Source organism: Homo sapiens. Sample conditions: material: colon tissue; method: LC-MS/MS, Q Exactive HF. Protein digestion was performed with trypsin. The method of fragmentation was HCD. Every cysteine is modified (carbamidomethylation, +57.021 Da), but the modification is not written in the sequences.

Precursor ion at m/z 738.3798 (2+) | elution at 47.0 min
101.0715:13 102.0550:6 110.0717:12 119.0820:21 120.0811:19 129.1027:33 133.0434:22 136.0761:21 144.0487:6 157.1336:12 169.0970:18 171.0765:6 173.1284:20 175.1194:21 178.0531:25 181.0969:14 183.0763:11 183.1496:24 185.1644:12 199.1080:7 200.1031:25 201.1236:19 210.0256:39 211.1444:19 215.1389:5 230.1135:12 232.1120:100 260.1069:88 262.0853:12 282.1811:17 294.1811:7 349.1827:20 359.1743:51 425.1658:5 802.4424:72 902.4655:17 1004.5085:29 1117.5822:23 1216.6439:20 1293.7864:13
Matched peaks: 133.0434 -> a1; 173.1284 -> int(LS-CO); 175.1194 -> y1; 183.1496 -> int(PL-CO); 201.1236 -> int(LS); 211.1444 -> int(PL); 232.1120 -> a2; 260.1069 -> b2; 349.1827 -> y3; 359.1743 -> b3; 802.4424 -> y7; 1004.5085 -> y9; 1117.5822 -> y10; 1216.6439 -> y11
Top hit: CVVLSDPLKDSSR, secure, 99%
Elemental formula: C61H106N18O22S | Error: +0.0 ppm | Matched intensity: 58% | Cleavages seen: 6 of 12 | Source protein: Trafficking protein particle complex subunit 10 (TRAPPC10, P48553) | Residues: 162-174 | Organism: Homo sapiens | Observed mass: 1474.745 Da | Residues whose order the peaks leave open: C1-V2, S5-D6, P7-D10